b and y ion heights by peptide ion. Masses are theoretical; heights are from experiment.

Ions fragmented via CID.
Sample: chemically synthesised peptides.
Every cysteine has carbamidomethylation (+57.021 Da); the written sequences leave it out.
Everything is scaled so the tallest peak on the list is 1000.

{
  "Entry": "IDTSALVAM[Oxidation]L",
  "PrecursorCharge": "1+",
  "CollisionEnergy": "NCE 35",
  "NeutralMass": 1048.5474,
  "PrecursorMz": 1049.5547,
  "msms": [[449.243,130,"y4"],[488.235,110,"b5"],[562.327,160,"y5"],[601.319,200,"b6"],[633.364,100,"y6"],[700.388,710,"b7"],[720.396,60,"y7"],[771.425,580,"b8"],[821.444,200,"y8"],[918.460,1000,"b9"],[936.471,150,"y9"]]
}

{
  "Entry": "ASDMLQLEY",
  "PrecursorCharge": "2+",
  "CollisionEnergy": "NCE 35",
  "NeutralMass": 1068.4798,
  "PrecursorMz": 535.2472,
  "msms": [[182.081,523,"y1"],[274.103,46,"b3"],[311.124,123,"y2"],[405.144,123,"b4"],[424.208,769,"y3"],[518.228,1000,"b5"],[552.266,754,"y4"],[646.286,892,"b6"],[665.350,185,"y5"],[759.371,231,"b7"],[888.413,908,"b8"]]
}

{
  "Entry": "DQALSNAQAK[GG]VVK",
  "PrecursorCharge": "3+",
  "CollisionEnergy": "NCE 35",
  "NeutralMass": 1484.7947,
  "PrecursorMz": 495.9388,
  "msms": [[244.093,140,"b2"],[246.181,10,"y2"],[315.130,60,"b3"],[329.716,10,"y5^2"],[345.250,20,"y3"],[393.745,10,"y6^2"],[428.214,30,"b4"],[429.264,20,"y7^2"],[486.285,30,"y8^2"],[529.801,150,"y9^2"],[586.343,190,"y10^2"],[587.388,120,"y4"],[620.818,20,"b11^2"],[621.862,1000,"y11^2"],[629.289,10,"b6"],[658.425,50,"y5"],[685.891,20,"y12^2"],[786.483,20,"y6"]]
}

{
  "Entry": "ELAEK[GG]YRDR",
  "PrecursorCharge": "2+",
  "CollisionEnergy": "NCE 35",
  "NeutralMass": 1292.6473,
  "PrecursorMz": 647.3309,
  "msms": [[243.134,40,"b2"],[290.146,90,"y2"],[314.171,10,"b3"],[426.228,660,"y5^2"],[443.214,70,"b4"],[490.749,70,"y6^2"],[526.268,200,"y7^2"],[560.275,30,"b8^2"],[582.810,1000,"y8^2"],[609.310,40,"y4"],[685.352,20,"b5"],[848.415,20,"b6"],[851.448,20,"y5"],[1004.516,80,"b7"],[1051.528,10,"y7"],[1119.543,730,"b8"]]
}

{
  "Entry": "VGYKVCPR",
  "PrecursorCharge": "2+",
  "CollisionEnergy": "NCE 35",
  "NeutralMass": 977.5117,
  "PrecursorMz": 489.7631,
  "msms": [[157.097,10,"b2"],[175.119,30,"y1"],[272.172,90,"y2"],[320.160,70,"b3"],[330.187,190,"y5^2"],[411.718,350,"y6^2"],[432.202,460,"y3"],[440.229,710,"y7^2"],[448.255,120,"b4"],[531.271,1000,"y4"],[547.324,140,"b5"],[659.366,300,"y5"],[707.354,50,"b6"],[804.407,10,"b7"],[822.429,70,"y6"],[879.451,40,"y7"]]
}

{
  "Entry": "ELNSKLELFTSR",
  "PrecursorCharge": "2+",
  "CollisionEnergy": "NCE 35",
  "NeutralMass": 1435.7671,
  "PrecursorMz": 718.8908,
  "msms": [[243.134,40,"b2"],[262.151,180,"y2"],[343.198,10,"b6^2"],[357.177,60,"b3"],[363.199,570,"y3"],[376.701,40,"y6^2"],[407.719,60,"b7^2"],[444.209,50,"b4"],[464.261,30,"b8^2"],[497.290,30,"y8^2"],[510.267,980,"y4"],[537.795,30,"b9^2"],[540.806,50,"y9^2"],[572.304,280,"b5"],[588.319,60,"b10^2"],[597.828,970,"y10^2"],[623.351,830,"y5"],[654.370,530,"y11^2"],[685.388,350,"b6"],[752.394,870,"y6"],[814.430,200,"b7"],[865.478,1000,"y7"],[927.515,220,"b8"],[993.573,40,"y8"],[1074.583,190,"b9"],[1080.605,60,"y9"],[1175.631,110,"b10"],[1194.648,110,"y10"],[1262.663,70,"b11"],[1307.732,20,"y11"]]
}

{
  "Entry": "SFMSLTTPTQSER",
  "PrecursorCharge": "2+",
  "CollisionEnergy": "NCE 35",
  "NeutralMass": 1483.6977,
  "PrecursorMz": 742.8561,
  "msms": [[304.162,10,"y2"],[359.180,10,"y6^2"],[366.148,50,"b3"],[391.194,70,"y3"],[453.180,40,"b4"],[519.252,30,"y4"],[560.286,10,"y10^2"],[566.264,260,"b5"],[620.300,50,"y5"],[625.806,30,"y11^2"],[667.312,170,"b6"],[699.340,70,"y12^2"],[717.353,820,"y6"],[768.360,100,"b7"],[818.400,450,"y7"],[919.448,1000,"y8"],[966.460,20,"b9"],[1032.532,60,"y9"],[1094.519,50,"b10"],[1119.564,130,"y10"],[1310.593,20,"b12"]]
}

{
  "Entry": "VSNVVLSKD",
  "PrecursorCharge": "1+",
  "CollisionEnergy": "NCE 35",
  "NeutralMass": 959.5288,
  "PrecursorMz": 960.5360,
  "msms": [[301.151,62,"b3"],[349.172,38,"y3"],[400.219,188,"b4"],[462.256,137,"y4"],[499.287,137,"b5"],[561.324,137,"y5"],[612.372,262,"b6"],[660.393,25,"y6"],[699.404,413,"b7"],[774.436,75,"y7"],[827.499,1000,"b8"],[861.468,75,"y8"]]
}

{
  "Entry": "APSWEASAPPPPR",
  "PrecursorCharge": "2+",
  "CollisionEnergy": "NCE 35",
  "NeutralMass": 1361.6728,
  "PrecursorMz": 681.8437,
  "msms": [[369.224,40,"y3"],[442.208,20,"b4"],[466.277,80,"y4"],[554.283,10,"y10^2"],[563.330,1000,"y5"],[571.251,120,"b5"],[634.367,110,"y6"],[642.288,60,"b6"],[646.325,40,"y12^2"],[721.399,120,"y7"],[729.320,50,"b7"],[792.436,150,"y8"],[800.357,310,"b8"],[897.410,20,"b9"],[921.479,90,"y9"],[994.463,20,"b10"],[1107.558,20,"y10"],[1194.590,40,"y11"]]
}

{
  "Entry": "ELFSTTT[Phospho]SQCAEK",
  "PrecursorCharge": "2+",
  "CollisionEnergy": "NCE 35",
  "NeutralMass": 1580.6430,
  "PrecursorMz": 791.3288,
  "msms": [[243.134,60,"b2"],[276.155,180,"y2"],[347.193,150,"y3"],[361.661,70,"y6^2"],[390.202,160,"b3"],[452.168,40,"y7^2"],[477.234,260,"b4"],[502.691,450,"y8^2"],[507.223,740,"y4"],[553.215,130,"y9^2"],[578.282,90,"b5"],[596.731,520,"y10^2"],[635.282,450,"y5"],[670.265,1000,"y11^2"],[679.330,40,"b6"],[722.314,590,"y6"],[726.807,210,"y12^2"],[860.344,60,"b7"],[903.328,400,"y7"],[947.376,560,"b8"],[1004.375,440,"y8"],[1075.434,240,"b9"],[1105.423,390,"y9"],[1192.455,460,"y10"],[1235.465,60,"b10"],[1306.502,60,"b11"],[1339.524,100,"y11"],[1435.545,160,"b12"]]
}